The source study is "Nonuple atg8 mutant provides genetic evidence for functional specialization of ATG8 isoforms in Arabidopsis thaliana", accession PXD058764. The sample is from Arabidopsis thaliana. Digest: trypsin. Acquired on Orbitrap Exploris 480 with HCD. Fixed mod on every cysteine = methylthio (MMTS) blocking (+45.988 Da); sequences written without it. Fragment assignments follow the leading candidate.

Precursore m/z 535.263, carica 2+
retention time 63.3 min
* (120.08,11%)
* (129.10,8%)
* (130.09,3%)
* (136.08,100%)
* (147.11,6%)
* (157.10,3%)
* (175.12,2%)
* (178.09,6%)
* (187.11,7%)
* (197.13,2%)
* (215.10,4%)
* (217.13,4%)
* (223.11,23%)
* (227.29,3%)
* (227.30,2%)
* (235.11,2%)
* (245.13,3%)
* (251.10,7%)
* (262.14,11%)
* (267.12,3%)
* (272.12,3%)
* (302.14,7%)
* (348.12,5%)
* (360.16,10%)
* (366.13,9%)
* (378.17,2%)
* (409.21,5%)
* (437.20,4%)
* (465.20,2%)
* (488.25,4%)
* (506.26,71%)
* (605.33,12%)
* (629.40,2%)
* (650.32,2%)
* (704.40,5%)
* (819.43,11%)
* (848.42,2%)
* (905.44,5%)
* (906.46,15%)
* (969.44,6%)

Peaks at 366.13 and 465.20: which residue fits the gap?
The step is 99.07; valine (V) has residue mass 99.07 and matches it.

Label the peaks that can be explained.
147.11 -> y1 +K; 262.14 -> y2 +D; 409.21 -> y3 +F; 506.26 -> y4 +P; 605.33 -> y5 +V; 704.40 -> y6 +V; 819.43 -> y7 +D; 906.46 -> y8 +S; 251.10 -> b2 +YS; 366.13 -> b3 +D; 465.20 -> b4 +V; 129.10 -> y1-H2O; 130.09 -> y1-NH3; 488.25 -> y4-H2O; 348.12 -> b3-H2O; 223.11 -> a2; 437.20 -> a4; 187.11 -> internal DV-CO; 197.13 -> internal VP; 215.10 -> internal DV; 217.13 -> internal PF-CO; 245.13 -> internal PF; 302.14 -> internal SDV; 360.16 -> internal PFD; 120.08 -> imm. F; 136.08 -> imm. Y

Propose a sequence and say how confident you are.
YSDVVPFDK
How sure: 99%

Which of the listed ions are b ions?
b2, b3 and b4.

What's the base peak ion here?
Peak m/z 136.08 -> imm. Y: the immonium ion of tyrosine.